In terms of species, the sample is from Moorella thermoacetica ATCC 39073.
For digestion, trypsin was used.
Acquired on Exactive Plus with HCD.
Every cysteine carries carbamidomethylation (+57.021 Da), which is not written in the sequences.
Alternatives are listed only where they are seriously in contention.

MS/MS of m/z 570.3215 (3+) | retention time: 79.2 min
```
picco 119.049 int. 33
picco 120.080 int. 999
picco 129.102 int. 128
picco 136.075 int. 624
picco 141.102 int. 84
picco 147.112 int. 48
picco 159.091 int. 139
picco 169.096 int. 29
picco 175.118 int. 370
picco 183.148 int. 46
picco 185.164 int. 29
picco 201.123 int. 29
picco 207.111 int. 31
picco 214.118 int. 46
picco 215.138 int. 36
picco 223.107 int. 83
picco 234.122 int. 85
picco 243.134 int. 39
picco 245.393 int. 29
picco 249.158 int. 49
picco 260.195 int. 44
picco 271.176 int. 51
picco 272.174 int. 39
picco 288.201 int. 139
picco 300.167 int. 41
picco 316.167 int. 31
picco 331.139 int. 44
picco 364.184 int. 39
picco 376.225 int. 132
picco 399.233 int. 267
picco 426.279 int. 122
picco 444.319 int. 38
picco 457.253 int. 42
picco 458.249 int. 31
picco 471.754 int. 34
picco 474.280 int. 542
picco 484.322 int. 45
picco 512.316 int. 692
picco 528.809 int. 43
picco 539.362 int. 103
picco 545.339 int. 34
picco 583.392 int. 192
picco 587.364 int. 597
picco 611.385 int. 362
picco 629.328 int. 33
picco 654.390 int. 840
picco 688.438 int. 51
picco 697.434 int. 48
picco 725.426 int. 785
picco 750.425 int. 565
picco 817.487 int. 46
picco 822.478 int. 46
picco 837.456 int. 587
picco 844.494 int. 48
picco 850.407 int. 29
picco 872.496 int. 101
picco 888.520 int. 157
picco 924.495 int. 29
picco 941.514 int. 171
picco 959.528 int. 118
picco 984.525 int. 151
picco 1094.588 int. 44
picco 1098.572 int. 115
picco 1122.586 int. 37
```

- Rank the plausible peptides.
  - RIELVNFSYLWLR (prob. 99%)

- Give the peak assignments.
  y1 = 175.118; y2 = 288.201; y3 = 474.280; y4 = 587.364; y5 = 750.425; y6 = 837.456; y7 = 984.525; y8 = 1098.572; b3 = 399.233; b4 = 512.316; b5 = 611.385; b6 = 725.426; b7 = 872.496; b8 = 959.528; b9 = 1122.586; y2-NH3 = 271.176; y3-NH3 = 457.253; b8-H2O = 941.514; b8-NH3++ = 471.754; a4 = 484.322; a5 = 583.392; a6 = 697.434; a7 = 844.494; a9 = 1094.588; int. VN = 214.118; int. IE-CO = 215.138; int. IE = 243.134; int. LW-CO = 272.174; int. LW = 300.167; int. SYL = 364.184; imm(F) = 120.080; imm(Y) = 136.075; imm(W) = 159.091
Likely also present: RVVALDPAAEMLAILK (3+, m/z 570.67): y1 = 147.112; y2 = 260.195; b4 = 426.279; y4 = 444.319; b5 = 539.362; b6 = 654.390; y6 = 688.438; b8 = 822.478; y8 = 888.520